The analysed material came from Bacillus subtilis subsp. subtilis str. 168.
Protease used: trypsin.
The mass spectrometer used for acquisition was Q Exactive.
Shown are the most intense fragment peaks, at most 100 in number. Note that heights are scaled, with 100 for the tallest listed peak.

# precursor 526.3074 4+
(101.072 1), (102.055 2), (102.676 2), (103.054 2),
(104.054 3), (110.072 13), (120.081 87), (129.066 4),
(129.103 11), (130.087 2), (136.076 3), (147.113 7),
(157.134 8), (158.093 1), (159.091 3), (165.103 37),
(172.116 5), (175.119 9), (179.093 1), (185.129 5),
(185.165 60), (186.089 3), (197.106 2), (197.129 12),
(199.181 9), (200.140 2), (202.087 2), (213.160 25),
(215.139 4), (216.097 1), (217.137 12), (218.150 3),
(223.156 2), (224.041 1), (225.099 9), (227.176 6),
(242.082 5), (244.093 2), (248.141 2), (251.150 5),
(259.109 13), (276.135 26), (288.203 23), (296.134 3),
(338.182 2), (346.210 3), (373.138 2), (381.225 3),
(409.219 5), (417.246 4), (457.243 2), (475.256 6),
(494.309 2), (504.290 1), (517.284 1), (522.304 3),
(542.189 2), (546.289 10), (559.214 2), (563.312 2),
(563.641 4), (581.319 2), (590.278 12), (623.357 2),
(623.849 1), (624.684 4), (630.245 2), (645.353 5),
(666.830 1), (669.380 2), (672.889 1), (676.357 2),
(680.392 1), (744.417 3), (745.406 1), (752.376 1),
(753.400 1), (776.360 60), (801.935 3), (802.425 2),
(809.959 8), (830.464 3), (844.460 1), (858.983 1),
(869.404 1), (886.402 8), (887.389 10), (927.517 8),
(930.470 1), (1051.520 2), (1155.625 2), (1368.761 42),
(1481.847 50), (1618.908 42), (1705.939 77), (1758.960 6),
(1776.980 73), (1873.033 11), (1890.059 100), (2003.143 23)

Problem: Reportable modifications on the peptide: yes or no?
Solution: No, there is none to report.

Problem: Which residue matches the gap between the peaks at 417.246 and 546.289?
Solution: Measured gap 129.043 versus residue mass 129.043: a match to glutamate (E).

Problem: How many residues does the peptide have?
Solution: Residue count: 19.

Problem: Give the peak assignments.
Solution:
y1 175.119
y2 288.203
y3 417.246
y4 546.289
y5 645.353
y12 1368.761
y13 1481.847
y14 1618.908
y14²⁺ 809.959
y15 1705.939
y16 1776.980
y17 1890.059
y18 2003.143
b2 213.160
y1-NH3 158.093
y15-H2O²⁺ 844.460
y16-H2O 1758.960
y17-NH3 1873.033
a2 185.165
int LA-CO 157.134
int LA 185.129
int LL-CO 199.181
int HL-CO 223.156
int SH 225.099
int LL 227.176
int HL 251.150
int ASH 296.134
int SHL 338.182
int LASH 409.219
immonium E 102.055
immonium H 110.072

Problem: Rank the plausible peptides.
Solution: {"VLLASHLGRPKGEVVEELR": 0.99}